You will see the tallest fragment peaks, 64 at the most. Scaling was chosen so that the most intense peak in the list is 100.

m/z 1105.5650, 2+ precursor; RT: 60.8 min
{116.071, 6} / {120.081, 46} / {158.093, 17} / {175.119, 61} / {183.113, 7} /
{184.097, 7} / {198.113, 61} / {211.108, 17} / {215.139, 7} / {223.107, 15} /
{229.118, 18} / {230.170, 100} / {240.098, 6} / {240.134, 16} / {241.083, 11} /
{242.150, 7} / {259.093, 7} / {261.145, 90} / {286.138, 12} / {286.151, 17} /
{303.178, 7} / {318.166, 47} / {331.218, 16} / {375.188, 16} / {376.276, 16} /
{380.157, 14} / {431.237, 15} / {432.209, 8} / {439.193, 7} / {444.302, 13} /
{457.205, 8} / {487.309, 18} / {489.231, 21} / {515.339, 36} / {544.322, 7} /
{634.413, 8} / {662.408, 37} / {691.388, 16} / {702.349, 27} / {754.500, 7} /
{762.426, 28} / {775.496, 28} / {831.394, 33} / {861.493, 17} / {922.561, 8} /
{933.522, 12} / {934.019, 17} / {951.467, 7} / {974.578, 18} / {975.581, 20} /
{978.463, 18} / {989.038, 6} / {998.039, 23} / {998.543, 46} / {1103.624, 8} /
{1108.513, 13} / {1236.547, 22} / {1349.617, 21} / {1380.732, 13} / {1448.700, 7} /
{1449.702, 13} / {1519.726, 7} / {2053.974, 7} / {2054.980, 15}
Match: [+229.1629]-DEK[+100.0160]EFEELVAFIQQR, probable
Elemental formula: C96[13C]4H153N22[15N]O33
Precursor mass error: +2.2 ppm
Protein: Titin (Ttn, A2ASS6)
Species: Mus musculus
Neutral mass: 2209.115 Da
Identified fragments: 120.081 [F immonium] | 158.093 [y1-NH3] | 175.119 [y1] | 230.170 [intact tag] | 286.151 [y2-NH3] | 303.178 [y2] | 431.237 [y3] | 544.322 [y4] | 691.388 [y5] | 702.349 [b3] | 762.426 [y6] | 831.394 [b4] | 861.493 [y7] | 974.578 [y8] | 975.581 [y8 iso1] | 978.463 [b5] | 1103.624 [y9] | 1236.547 [b7] | 1448.700 [b9] | 1519.726 [b10]

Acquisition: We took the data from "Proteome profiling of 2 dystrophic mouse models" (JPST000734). The origin of the sample is Mus musculus. Recorded for this sample: strain: C57BL/6 background; material: tibialis anterior muscle; health: mixed: healthy and Duchenne muscular dystrophy models; time: 80 weeks of age; multiplexed genotypes: wild type, mdx, mdx52 (3 mice each); fraction: IEF fraction 07. Cleaved with trypsin. Fragmentation was carried out by HCD, with Q Exactive as the instrument.